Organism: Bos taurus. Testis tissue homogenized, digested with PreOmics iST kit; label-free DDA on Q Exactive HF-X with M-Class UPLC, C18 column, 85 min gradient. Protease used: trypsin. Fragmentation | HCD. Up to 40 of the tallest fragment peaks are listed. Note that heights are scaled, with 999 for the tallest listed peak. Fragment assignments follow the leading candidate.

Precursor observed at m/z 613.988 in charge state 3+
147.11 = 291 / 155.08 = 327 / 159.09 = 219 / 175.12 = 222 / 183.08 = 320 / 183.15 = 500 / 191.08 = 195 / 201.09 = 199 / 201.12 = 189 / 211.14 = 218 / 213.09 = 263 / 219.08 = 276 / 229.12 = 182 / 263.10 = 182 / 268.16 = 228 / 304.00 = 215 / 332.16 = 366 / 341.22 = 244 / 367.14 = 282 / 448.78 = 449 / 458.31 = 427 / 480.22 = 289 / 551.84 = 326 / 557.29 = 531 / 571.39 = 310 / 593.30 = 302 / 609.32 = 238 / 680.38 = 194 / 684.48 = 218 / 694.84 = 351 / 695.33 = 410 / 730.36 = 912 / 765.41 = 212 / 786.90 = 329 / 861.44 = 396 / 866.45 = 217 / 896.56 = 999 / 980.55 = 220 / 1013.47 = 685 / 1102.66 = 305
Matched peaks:
m/z 147.11: y_1
m/z 694.84: y_12++
m/z 730.36: y_13++
m/z 786.90: y_14++
m/z 557.29: y_15+++
m/z 268.16: b_3
m/z 695.33: y_12++ iso1
ID: LGPLAGDVEDHLSFLEK
ID confidence: 90%
Other contenders: n/a
PTMs: none | Formula: C83H130N20O27 | Bonds covered: 5 of 16 | Source protein: Apolipoprotein A-IV (APOA4, Q32PJ2) | Residues: 329-345